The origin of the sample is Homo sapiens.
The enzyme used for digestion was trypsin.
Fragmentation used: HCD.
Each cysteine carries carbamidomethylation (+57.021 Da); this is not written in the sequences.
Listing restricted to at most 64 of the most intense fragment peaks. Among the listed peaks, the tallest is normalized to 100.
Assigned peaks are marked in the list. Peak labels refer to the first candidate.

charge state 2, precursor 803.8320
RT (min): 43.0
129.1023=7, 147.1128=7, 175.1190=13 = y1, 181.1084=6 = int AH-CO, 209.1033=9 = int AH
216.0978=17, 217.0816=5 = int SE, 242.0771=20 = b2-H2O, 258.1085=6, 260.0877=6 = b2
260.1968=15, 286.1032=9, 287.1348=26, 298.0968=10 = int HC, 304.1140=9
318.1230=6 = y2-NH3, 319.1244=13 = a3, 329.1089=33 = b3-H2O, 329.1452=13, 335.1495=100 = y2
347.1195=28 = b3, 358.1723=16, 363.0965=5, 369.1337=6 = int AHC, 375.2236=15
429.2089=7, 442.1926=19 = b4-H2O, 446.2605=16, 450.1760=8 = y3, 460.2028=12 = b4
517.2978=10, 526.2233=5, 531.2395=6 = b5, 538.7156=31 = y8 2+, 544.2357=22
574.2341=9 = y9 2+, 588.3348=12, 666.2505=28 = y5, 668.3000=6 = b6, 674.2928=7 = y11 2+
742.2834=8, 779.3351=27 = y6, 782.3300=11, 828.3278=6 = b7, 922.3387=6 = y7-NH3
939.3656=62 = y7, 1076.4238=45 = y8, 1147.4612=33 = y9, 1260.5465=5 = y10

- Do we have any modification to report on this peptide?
  Yes, the peptide carries carbamylation on the N-terminus.

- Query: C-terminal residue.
  The residue is arginine (R).

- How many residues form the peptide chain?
  Number of residues: 13.

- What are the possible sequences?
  {"(+43.01)-TDSLAHCISEDCR": 0.99}

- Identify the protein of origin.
  ADP-ribose glycohydrolase OARD1 (OARD1, Q9Y530), residues 27 to 39.

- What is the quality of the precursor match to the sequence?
  The theoretical m/z is 803.8329, which gives an error of -1.1 ppm.

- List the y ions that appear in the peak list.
  y1, y2, y3, y5, y6, y7, y8, y9, y10 and y11.